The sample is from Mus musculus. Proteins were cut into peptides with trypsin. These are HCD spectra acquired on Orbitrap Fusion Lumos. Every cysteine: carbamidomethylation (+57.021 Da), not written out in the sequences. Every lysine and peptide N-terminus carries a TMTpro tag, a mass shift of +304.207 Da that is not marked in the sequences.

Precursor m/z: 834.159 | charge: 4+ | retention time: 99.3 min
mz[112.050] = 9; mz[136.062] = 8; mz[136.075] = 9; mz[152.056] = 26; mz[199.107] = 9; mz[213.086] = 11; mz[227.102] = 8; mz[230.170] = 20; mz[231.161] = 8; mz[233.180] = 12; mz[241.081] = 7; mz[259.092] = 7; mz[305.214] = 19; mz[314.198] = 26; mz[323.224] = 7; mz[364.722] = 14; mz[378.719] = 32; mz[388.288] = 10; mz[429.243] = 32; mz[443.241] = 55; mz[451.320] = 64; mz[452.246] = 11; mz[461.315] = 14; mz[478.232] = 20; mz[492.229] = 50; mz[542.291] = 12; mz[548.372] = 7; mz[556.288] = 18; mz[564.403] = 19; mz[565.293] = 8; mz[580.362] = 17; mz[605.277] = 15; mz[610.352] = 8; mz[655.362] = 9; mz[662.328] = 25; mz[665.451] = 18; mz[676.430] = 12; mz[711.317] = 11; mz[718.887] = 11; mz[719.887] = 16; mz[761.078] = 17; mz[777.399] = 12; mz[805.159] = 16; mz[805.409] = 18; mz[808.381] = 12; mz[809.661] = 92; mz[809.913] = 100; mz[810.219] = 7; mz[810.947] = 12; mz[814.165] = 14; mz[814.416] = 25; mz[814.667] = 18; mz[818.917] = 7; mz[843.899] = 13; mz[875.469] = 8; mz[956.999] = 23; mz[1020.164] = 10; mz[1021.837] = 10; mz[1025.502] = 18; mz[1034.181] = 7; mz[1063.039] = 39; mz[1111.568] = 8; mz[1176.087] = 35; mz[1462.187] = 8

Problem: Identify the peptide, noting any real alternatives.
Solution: RPS[Phospho]EEPEPDYEAIQTLNREDEK [confident, 99%]

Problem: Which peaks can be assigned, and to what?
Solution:
precursor-H3PO4++++ isotope 809.91
precursor-H3PO4++++ 809.66
y1 451.32
b5-H3PO4++ 443.24
b5++ 492.23
y15++ 1063.04
y17++ 1176.09
b4-H3PO4++ 378.72
b3-H3PO4++ 314.20
b9-H3PO4++ 662.33
y13++ 957.00
tag ion 305.21
b7-H3PO4++ 556.29
y2 580.36
b7++ 605.28
b1 461.32
b12-H3PO4++ 843.90
b11-H3PO4++ 808.38
y11++ 810.95
b9++ 711.32
y9++ 718.89
int PD 213.09
imm. Y 136.08
int EP-CO 199.11
y12++ 875.47
int EP 227.10
b1++ 231.16
b7-H3PO4 1111.57
int EE 259.09
int EE-H2O 241.08

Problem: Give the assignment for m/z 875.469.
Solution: m/z 875.469 = y12++; the last 12 residues (EAIQTLNREDEK), charge 2+.

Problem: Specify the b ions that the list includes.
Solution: b1, b5, b7 and b9.